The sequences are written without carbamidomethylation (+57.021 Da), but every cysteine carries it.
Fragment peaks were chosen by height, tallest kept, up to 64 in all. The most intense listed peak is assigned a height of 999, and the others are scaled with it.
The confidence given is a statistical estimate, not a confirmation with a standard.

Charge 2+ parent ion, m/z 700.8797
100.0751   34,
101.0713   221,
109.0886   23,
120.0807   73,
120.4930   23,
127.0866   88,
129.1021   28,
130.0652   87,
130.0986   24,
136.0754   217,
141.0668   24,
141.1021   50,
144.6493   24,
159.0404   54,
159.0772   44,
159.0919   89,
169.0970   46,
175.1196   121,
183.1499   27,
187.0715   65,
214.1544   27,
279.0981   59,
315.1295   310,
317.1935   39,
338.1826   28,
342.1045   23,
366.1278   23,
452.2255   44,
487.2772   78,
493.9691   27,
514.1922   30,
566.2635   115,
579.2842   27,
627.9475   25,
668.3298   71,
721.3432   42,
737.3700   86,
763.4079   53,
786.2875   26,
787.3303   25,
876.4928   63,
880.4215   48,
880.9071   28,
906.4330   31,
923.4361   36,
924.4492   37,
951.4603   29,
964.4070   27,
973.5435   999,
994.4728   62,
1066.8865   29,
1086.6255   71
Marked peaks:
175.1196  y(1)
317.1935  y(3)
579.2842  y(5)
763.4079  y(7)
876.4928  y(8)
973.5435  y(9)
487.2772  y(9)^2+
1086.6255  y(10)
187.0715  b(2)
315.1295  b(3)
159.0772  a(2)
101.0713  imm(Q)
120.0807  imm(F)
Assignment: ADQLPLALFDAAR
Confidence: 99%
Next best: -
Backbone bonds with an ion: 8 of 12 | Protein match: AMP nucleosidase (amn, A0A241XK26) | Position in protein: 180-192 | Organism: Pseudomonas aeruginosa | Neutral mass: 1399.745 Da

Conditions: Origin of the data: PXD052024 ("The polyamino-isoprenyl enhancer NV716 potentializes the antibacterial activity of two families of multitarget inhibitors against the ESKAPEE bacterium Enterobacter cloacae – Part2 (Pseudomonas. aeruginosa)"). The biological material was derived from Pseudomonas aeruginosa BWHPSA046. Digest: trypsin. MS/MS acquired on Q Exactive Plus. The software merged each recognised isotope cluster into one peak at charge 1.